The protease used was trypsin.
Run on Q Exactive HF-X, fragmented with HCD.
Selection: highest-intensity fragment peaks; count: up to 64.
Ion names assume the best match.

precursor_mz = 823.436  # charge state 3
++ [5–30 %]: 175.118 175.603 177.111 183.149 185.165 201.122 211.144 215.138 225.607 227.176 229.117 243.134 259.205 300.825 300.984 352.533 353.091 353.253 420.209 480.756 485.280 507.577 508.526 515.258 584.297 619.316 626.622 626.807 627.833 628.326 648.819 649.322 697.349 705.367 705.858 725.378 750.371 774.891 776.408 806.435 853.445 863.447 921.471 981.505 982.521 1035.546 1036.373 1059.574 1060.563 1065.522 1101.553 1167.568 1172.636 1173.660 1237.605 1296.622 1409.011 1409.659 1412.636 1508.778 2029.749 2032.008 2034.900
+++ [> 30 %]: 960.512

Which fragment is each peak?
175.118 [y1], 750.371 [y6], 863.447 [y7], 960.512 [y8], 480.756 [y8^2], 1059.574 [y9], 515.258 [b5], 725.378 [b7], 853.445 [b8], 981.505 [b9], 1167.568 [b10], 584.297 [b10^2], 1296.622 [b11], 648.819 [b11^2], 705.367 [b12^2], 1508.778 [b13], 183.149 [internal PL-CO], 201.122 [internal EV-CO], 211.144 [internal PL], 215.138 [internal EL-CO], 229.117 [internal EV], 243.134 [internal EL], 649.322 [b11^2 M+1]

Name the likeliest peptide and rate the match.
GVRSDPLQQWELVPIEVFEAR (prob. 0.99)

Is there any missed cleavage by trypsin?
1, after R3.

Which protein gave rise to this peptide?
Myotubularin-related protein 5 (SBF1, O95248), residues 1338 to 1358.